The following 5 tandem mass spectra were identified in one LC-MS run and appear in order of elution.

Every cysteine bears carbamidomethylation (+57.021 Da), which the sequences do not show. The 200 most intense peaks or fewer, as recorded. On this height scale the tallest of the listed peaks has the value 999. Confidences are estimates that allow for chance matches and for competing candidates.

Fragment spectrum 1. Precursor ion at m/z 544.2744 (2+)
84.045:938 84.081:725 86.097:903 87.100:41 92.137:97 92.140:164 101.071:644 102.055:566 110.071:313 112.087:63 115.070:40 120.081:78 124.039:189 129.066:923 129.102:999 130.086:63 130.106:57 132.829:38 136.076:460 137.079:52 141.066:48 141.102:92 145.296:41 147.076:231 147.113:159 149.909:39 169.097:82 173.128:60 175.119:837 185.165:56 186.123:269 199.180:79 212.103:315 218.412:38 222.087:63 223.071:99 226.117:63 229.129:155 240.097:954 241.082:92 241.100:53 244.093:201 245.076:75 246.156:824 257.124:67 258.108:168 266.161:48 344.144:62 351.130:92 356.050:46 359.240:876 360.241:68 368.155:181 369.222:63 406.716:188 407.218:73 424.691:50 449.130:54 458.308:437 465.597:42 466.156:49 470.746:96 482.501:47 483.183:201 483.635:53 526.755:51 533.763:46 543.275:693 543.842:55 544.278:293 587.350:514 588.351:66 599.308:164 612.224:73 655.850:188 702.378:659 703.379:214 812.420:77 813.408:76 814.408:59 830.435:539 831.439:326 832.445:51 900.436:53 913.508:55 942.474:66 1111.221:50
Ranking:
  EQQDEVIAR | 99%
PTMs: none | Calculated monoisotopic mass: 1086.5306 Da | From protein: Formate acetyltransferase (pflB, C7G8N9) | Location: 749-757
Explained peaks: 240.10 = b2-H2O | 84.05 = imm(E-H2O) | 86.10 = imm(L/I) | 359.24 = y3 | 175.12 = y1 | 246.16 = y2 | 702.38 = y6 | 101.07 = imm(Q) | 102.06 = a1 | 830.44 = y7 | 587.35 = y5 | 458.31 = y4 | 831.44 = y7 isotope | 703.38 = y6 isotope | 483.18 = b4-H2O | 244.09 = int QD | 406.72 = y7-H2O++ | 368.16 = b3-H2O | 258.11 = b2 | 229.13 = y2-NH3 | 470.75 = y8-H2O++ | 241.08 = b2-NH3 | 812.42 = y7-H2O | 813.41 = y7-NH3 | 245.08 = int DE | 407.22 = y7-H2O++ isotope | 612.22 = b5-H2O | 360.24 = y3 isotope | 257.12 = int QQ | 588.35 = y5 isotope | 112.09 = imm(R-NH3) | 344.14 = int DEV | 814.41 = y7-NH3 isotope | 241.10 = b2-H2O isotope | 832.45 = y7 2nd isotope | 87.10 = imm(L/I) isotope

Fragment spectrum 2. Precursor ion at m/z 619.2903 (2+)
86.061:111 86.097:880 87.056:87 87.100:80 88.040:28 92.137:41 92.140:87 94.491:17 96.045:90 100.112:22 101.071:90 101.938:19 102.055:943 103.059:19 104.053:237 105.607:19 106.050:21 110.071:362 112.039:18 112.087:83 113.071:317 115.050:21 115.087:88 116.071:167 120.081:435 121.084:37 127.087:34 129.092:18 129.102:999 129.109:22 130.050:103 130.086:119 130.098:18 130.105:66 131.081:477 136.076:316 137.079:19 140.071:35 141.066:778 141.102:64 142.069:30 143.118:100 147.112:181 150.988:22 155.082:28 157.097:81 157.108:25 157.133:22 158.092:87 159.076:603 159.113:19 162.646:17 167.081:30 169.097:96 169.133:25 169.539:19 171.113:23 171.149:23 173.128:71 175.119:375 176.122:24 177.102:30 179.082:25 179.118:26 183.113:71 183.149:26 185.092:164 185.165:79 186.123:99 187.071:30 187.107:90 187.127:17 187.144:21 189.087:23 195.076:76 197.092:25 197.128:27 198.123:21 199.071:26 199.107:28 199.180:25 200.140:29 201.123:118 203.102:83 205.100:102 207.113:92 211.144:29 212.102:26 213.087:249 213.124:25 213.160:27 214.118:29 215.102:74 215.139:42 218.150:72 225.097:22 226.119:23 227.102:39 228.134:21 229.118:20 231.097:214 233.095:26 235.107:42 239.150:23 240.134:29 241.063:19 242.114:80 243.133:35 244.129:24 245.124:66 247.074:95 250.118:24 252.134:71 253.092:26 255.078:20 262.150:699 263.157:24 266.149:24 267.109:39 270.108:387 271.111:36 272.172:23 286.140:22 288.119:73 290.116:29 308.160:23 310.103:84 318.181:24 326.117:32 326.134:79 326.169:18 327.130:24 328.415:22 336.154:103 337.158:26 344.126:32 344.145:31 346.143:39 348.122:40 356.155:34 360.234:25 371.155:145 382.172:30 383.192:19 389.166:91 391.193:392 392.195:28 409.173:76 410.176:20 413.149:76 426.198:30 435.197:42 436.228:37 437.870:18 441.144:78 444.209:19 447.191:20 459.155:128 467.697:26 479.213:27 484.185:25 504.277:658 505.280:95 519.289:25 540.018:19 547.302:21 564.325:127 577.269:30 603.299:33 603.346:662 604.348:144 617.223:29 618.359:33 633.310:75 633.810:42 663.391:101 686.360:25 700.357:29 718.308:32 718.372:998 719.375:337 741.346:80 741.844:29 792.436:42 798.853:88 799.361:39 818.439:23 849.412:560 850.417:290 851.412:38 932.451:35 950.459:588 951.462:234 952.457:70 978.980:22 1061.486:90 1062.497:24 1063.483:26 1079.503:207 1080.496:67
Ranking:
  GTETMDVIESR | 99%
PTMs: none | Calculated monoisotopic mass: 1236.5656 Da
Explained peaks: 718.37 = y6 | 102.06 = imm(E) | 86.10 = imm(L/I) | 141.07 = b2-H2O | 262.15 = y2 | 603.35 = y5 | 504.28 = y4 | 159.08 = b2 | 950.46 = y8 | 849.41 = y7 | 131.08 = a2 | 391.19 = y3 | 270.11 = b3-H2O | 175.12 = y1 | 719.38 = y6 isotope | 850.42 = y7 isotope | 213.09 = int TE-H2O | 104.05 = imm(M) | 951.46 = y8 isotope | 231.10 = int TE | 1079.50 = y9 | 371.16 = b4-H2O | 604.35 = y5 isotope | 205.10 = int TM-CO | 505.28 = y4 isotope | 247.07 = int MD | 389.17 = b4 | 1061.49 = y9-H2O | 187.11 = int DV-CO | 158.09 = y1-NH3 | 203.10 = int TE-CO | 112.09 = imm(R-NH3) | 87.10 = imm(L/I) isotope | 185.17 = int VI-CO | 215.10 = int DV | 288.12 = b3 | 952.46 = y8 2nd isotope | 245.12 = y2-NH3 | 215.14 = int IE-CO | 348.12 = int TMD | 346.14 = int MDV | 271.11 = b3-H2O isotope | 932.45 = y8-H2O | 243.13 = int IE | 142.07 = b2-H2O isotope | 617.22 = b6-H2O | 700.36 = y6-H2O | 392.20 = y3 isotope | 88.04 = imm(D) | 213.16 = int VI | 233.10 = int TM | 157.11 = y1-H2O | 1062.50 = y9-H2O isotope | 263.16 = y2 isotope | 176.12 = y1 isotope | 447.19 = int TMDV | 103.06 = imm(E) isotope

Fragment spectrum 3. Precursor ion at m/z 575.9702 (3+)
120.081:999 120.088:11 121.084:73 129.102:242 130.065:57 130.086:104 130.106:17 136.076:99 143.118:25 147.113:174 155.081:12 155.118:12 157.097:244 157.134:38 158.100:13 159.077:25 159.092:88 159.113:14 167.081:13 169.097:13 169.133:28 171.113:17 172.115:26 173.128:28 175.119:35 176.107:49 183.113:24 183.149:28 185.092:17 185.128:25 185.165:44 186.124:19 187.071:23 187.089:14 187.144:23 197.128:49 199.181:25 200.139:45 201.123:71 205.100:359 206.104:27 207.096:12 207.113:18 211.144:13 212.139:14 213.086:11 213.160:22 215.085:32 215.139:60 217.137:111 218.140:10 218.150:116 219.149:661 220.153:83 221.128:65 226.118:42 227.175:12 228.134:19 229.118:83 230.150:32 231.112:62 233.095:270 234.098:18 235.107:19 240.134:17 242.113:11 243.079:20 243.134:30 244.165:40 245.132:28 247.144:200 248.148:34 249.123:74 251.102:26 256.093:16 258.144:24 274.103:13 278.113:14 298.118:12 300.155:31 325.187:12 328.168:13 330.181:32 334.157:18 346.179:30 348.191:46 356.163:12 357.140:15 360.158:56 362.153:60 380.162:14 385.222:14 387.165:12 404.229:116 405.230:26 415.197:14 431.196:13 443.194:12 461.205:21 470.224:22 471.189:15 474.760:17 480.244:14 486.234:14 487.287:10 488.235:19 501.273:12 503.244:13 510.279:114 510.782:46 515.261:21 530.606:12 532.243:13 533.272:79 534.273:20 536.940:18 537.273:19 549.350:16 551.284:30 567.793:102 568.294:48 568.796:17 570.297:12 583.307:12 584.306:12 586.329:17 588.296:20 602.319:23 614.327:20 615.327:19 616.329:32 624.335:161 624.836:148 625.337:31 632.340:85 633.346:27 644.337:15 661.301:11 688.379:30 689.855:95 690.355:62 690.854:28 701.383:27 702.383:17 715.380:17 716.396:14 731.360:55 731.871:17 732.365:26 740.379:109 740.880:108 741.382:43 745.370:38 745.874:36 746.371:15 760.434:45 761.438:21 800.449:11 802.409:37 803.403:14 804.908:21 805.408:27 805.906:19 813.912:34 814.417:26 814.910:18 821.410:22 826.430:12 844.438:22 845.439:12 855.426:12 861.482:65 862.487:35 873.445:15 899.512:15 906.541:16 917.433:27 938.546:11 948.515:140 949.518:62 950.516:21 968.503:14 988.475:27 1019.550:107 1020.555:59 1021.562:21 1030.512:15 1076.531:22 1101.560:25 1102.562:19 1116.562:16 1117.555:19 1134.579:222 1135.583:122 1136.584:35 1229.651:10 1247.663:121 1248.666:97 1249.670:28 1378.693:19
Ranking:
  VFTMLDASTKVEWAK | 99%
PTMs: none | Calculated monoisotopic mass: 1724.8807 Da | From protein: Probable nicotinate-nucleotide pyrophosphorylase [carboxylating] (nadC, A0AAQ2UAS2) | Location: 62-76
Explained peaks: 120.08 = imm(F) | 219.15 = a2 | 205.10 = int TM-CO | 233.10 = int TM | 129.10 = y1-H2O | 1134.58 = y10 | 247.14 = b2 | 147.11 = y1 | 624.34 = y11++ | 624.84 = y11++ isotope | 948.52 = y8 | 1135.58 = y10 isotope | 1247.66 = y11 | 218.15 = y2 | 404.23 = y3 | 510.28 = y9++ | 217.14 = int ML-CO | 740.38 = y13++ | 740.88 = y13++ isotope | 1019.55 = y9 | 130.09 = y1-NH3 | 567.79 = y10++ | 1248.67 = y11 isotope | 689.86 = y12++ | 159.09 = imm(W) | 632.34 = y5 | 229.12 = int LD | 220.15 = a2 isotope | 533.27 = y4 | 249.12 = int FT | 121.08 = imm(F) isotope | 201.12 = y2-NH3 | 861.48 = y7 | 221.13 = int FT-CO | 690.36 = y12++ isotope | 231.11 = int FT-H2O | 949.52 = y8 isotope | 362.15 = int FTM-H2O | 1020.56 = y9 isotope | 360.16 = int MLD | 568.29 = y10++ isotope | 348.19 = b3 | 510.78 = y9++ isotope | 200.14 = y2-H2O | 760.43 = y6 | 741.38 = y13++ 2nd isotope | 862.49 = y7 isotope | 1136.58 = y10 2nd isotope | 248.15 = b2 isotope | 813.91 = y14++ | 230.15 = int TK | 215.09 = int TM-H2O | 330.18 = b3-H2O | 625.34 = y11++ 2nd isotope | 300.16 = int LDA | 346.18 = int TML | 690.85 = y12++ 2nd isotope | 245.13 = int ML | 1249.67 = y11 2nd isotope | 805.41 = y14-H2O++ isotope | 633.35 = y5 isotope | 206.10 = int TM-CO isotope | 405.23 = y3 isotope | 814.42 = y14++ isotope | 159.08 = int AS | 187.07 = int DA | 950.52 = y8 2nd isotope | 515.26 = y4-H2O | 761.44 = y6 isotope | 1021.56 = y9 2nd isotope | 461.21 = int TMLD | 804.91 = y14-H2O++ | 614.33 = y5-H2O | 534.27 = y4 isotope | 1378.69 = y12 | 805.91 = y14-H2O++ 2nd isotope | 1117.56 = y10-NH3 | 234.10 = int TM isotope | 130.11 = y1-H2O isotope | 731.87 = y13-NH3++ | 474.76 = y8++ | 568.80 = y10++ 2nd isotope | 256.09 = int DAS-H2O | 1116.56 = y10-H2O | 212.14 = int TK-H2O | 380.16 = int FTM | 415.20 = int VEW | 486.23 = int VEWA | 431.20 = int MLDA | 274.10 = int DAS | 328.17 = int TML-H2O | 501.27 = y9-H2O++ | 570.30 = precursor-NH3+++ | 387.17 = int EWA | 1229.65 = y11-H2O | 218.14 = int ML-CO isotope

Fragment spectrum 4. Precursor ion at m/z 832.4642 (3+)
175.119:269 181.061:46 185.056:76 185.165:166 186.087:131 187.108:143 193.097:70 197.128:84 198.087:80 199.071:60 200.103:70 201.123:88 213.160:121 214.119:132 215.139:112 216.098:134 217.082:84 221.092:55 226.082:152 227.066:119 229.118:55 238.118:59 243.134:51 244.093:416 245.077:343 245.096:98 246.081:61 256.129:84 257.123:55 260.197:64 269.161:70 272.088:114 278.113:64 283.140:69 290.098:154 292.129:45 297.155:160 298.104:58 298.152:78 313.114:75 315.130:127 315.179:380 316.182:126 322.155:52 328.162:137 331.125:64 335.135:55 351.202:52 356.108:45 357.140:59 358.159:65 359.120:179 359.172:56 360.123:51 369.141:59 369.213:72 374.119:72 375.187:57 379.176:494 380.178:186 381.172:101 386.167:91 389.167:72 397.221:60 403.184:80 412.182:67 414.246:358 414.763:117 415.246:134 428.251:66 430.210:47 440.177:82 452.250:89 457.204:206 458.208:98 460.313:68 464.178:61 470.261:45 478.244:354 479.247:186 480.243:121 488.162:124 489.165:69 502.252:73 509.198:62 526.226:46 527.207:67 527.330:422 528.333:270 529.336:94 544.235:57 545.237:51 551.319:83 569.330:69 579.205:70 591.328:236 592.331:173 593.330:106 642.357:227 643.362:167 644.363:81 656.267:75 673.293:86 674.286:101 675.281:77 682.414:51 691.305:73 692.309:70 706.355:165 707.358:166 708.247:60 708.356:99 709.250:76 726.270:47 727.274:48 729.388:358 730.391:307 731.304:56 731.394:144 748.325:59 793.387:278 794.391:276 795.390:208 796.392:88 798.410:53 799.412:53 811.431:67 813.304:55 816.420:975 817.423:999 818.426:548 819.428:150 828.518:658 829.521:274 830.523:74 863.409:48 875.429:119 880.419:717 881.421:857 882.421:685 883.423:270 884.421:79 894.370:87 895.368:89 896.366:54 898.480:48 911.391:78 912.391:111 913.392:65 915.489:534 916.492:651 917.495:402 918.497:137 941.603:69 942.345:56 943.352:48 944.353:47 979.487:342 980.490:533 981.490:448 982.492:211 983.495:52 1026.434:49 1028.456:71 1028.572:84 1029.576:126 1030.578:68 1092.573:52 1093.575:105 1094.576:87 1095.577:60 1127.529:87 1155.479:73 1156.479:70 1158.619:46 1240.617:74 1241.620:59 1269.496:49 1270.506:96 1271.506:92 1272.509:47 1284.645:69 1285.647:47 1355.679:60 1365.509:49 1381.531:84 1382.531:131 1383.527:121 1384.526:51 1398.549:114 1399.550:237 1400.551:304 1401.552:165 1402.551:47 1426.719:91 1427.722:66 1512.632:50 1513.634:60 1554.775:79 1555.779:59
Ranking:
  GASVIVVERDEEAAQIPGTITVLK | 90%
PTMs: none | Calculated monoisotopic mass: 2494.3643 Da | From protein: UDP-N-acetylmuramoyl-L-alanyl-D-glutamate--2,6-diaminopimelate ligase (murE, C7GD70) | Location: 60-83
Explained peaks: 828.52 = y8 | 829.52 = y8 isotope | 297.16 = b4-H2O | 216.10 = b3 | 414.76 = y8++ | 1426.72 = b14 | 198.09 = b3-H2O | 1554.78 = b15 | 830.52 = y8 2nd isotope | 1284.65 = b12 | 941.60 = y9 | 460.31 = y4 | 1427.72 = b14 isotope | 428.25 = b5 | 260.20 = y2 | 1355.68 = b13 | 1555.78 = b15 isotope | 1285.65 = b12 isotope

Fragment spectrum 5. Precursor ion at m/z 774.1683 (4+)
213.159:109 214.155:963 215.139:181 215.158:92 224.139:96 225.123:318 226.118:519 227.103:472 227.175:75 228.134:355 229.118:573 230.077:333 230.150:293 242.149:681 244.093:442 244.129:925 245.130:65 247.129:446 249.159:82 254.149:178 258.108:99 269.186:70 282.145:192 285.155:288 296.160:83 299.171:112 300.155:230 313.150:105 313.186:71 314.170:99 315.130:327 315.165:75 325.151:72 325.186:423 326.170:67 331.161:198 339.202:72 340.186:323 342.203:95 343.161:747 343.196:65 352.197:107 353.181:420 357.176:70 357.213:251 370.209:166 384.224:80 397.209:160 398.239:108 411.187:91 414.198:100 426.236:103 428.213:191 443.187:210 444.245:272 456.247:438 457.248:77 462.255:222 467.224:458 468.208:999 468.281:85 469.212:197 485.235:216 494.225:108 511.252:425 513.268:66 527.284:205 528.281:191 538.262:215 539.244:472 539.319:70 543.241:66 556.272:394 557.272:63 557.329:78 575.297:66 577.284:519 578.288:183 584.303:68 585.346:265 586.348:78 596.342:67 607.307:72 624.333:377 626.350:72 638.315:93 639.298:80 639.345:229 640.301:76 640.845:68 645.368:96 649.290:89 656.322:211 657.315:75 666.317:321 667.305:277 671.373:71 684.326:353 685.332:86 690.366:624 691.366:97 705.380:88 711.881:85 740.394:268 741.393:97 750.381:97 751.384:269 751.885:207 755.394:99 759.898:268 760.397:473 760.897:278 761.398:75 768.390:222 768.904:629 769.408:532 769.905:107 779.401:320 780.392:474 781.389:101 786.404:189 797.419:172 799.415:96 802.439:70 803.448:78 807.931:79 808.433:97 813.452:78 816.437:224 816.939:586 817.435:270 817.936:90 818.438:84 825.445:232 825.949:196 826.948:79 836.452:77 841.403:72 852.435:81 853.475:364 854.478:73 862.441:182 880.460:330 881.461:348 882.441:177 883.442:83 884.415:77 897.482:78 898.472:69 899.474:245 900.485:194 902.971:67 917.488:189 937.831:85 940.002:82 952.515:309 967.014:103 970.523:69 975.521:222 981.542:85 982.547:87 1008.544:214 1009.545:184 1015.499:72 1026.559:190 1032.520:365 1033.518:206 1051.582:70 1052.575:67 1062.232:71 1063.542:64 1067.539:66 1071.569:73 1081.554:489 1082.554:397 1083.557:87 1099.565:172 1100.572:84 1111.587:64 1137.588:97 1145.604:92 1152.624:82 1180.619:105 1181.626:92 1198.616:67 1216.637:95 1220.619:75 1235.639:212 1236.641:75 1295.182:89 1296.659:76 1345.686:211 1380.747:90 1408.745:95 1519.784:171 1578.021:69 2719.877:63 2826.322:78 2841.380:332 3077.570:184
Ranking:
  QLGADAQLTKPEIGNLVEAIDNLIDKSID | 99%
PTMs: none | Calculated monoisotopic mass: 3092.6241 Da | From protein: Stage 0 sporulation protein A homolog (cheV, C7G6V9) | Location: 274-302
Explained peaks: 468.21 = b5-NH3 | 214.16 = a2 | 244.13 = int DK | 343.16 = int IDN | 242.15 = b2 | 768.90 = b15++ | 690.37 = y6 | 816.94 = b16-NH3++ | 229.12 = y2-H2O | 769.41 = b15++ isotope | 577.28 = y5 | 780.39 = b8-NH3 | 760.40 = b15-NH3++ | 227.10 = int PE | 539.24 = b6-NH3 | 467.22 = b5-H2O | 247.13 = y2 | 244.09 = int GAD | 456.25 = int TKPE | 511.25 = int PEIGN | 325.19 = int QLT-H2O | 353.18 = b4-NH3 | 556.27 = b6 | 624.33 = int PEIGNL | 1032.52 = y9 | 228.13 = int NL | 684.33 = b7 | 881.46 = b9-H2O isotope | 230.08 = int DN | 880.46 = b9-H2O | 315.13 = int DAQ | 340.19 = int PEI | 666.32 = b7-H2O | 779.40 = b8-H2O | 225.12 = b2-NH3 | 230.15 = int TK | 285.16 = int IGN | 760.90 = b15-NH3++ isotope | 667.31 = b7-NH3 | 444.25 = y4-H2O | 817.44 = b16-NH3++ isotope | 759.90 = b15-H2O++ | 357.21 = int IDK | 899.47 = y8-H2O | 825.45 = b16++ | 300.16 = int EIG | 816.44 = b16-H2O++ | 462.26 = y4 | 485.24 = b5 | 538.26 = b6-H2O | 1008.54 = b10-H2O | 1345.69 = y12 | 1033.52 = y9 isotope | 331.16 = int DKS | 469.21 = b5-NH3 isotope | 825.95 = b16++ isotope | 900.49 = y8-H2O isotope | 282.15 = b3-NH3 | 428.21 = int DAQL | 528.28 = a6 | 1026.56 = b10 | 917.49 = y8 | 1009.55 = b10-H2O isotope | 578.29 = y5 isotope | 215.14 = int LT | 797.42 = b8 | 1519.78 = b15-NH3 | 370.21 = b4 | 397.21 = int PEIG | 299.17 = b3 | 213.16 = int LV | 398.24 = int IGNL | 769.91 = b15++ 2nd isotope | 352.20 = b4-H2O | 313.15 = int DKS-H2O | 781.39 = b8-NH3 isotope | 414.20 = int EIGN | 258.11 = int ADA | 314.17 = int EAI | 691.37 = y6 isotope | 1137.59 = b22-NH3++ | 224.14 = b2-H2O | 1216.64 = y11 | 342.20 = int LVE | 215.16 = a2 isotope | 1145.60 = y10 | 817.94 = b16-NH3++ 2nd isotope | 1380.75 = b26++ | 685.33 = b7 isotope | 468.28 = int KPEI | 711.88 = b14++ | 818.44 = b16-NH3++ 3rd isotope | 296.16 = int EAI-H2O | 384.22 = int GNLV | 803.45 = y7 | 457.25 = int TKPE isotope | 761.40 = b15-NH3++ 2nd isotope | 227.18 = int LI | 1015.50 = y9-NH3 | 313.19 = int AQL | 357.18 = int LGAD | 343.20 = int QLT | 245.13 = int DK isotope | 557.27 = b6 isotope

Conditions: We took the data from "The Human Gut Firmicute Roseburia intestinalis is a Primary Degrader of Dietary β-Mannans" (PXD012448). The sample was prepared from Roseburia intestinalis L1-82. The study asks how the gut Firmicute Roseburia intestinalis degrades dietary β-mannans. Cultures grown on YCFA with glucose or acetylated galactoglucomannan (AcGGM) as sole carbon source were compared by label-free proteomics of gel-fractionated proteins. Sample details: strain: L1-82; genome: PRJNA30005; medium: YCFA with 0.5% glucose; time: mid-exponential phase. Proteins were subjected to digestion with trypsin. MS/MS on Q Exactive, fragmentation by HCD.